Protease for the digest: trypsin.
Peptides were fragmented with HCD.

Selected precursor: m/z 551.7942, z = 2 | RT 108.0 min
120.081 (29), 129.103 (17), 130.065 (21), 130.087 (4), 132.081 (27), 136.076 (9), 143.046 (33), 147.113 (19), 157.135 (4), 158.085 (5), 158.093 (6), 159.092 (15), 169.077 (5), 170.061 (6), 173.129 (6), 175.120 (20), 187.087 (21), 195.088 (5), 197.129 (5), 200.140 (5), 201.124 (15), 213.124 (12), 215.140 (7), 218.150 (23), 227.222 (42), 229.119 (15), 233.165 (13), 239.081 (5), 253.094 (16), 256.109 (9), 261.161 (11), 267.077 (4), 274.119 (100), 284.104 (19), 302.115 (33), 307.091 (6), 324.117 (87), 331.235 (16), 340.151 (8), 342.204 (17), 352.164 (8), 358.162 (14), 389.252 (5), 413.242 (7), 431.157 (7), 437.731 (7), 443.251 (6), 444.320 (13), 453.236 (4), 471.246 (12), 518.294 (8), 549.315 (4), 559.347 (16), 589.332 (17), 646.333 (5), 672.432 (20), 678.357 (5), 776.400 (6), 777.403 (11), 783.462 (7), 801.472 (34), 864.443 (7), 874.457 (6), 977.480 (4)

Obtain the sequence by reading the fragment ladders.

The precursor's neutral mass is 1101.574 Da, given m/z 551.7942 and charge 2+.

Here is the y series, read from the C-terminus and starting from water plus a proton (19.018):
y1 147.113: +128.095 = K
y2 218.150: +71.037 = A
y3 331.235: +113.085 = L/I
y4 444.320: +113.085 = L/I
y5 559.347: +115.027 = D
y6 672.432: +113.085 = L/I
y7 801.472: +129.040 = E
Step from the last y ion to MH+: 301.11 = a gap that fits D + W (order open)

b-ion series, N-terminus onward, starting at 1.007 (a proton):
b2 302.115: +301.108 = a gap that fits D + W (order open)
b3 431.157: +129.042 = E

Together the steps give [gap 301.108]ELDLLAK, with each open stretch written as its mass. Each L may be isoleucine.

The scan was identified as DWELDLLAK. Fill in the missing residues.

301.108 = DW (calculated 301.106)
Calculated mass 1101.571 Da; observed 1101.574 Da.

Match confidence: 99%
Peak annotations: y1 = 147.113; y2 = 218.150; y3 = 331.235; y4 = 444.320; y5 = 559.347; y6 = 672.432; y7 = 801.472; b2 = 302.115; b3 = 431.157; y1-H2O = 129.103; y1-NH3 = 130.087; y2-H2O = 200.140; y2-NH3 = 201.124; y7-H2O = 783.462; b2-H2O = 284.104; a2 = 274.119; int ELD-H2O = 340.151; int LDL = 342.204; int ELD = 358.162; int DLLA = 413.242; int ELDL = 471.246; immonium W = 159.092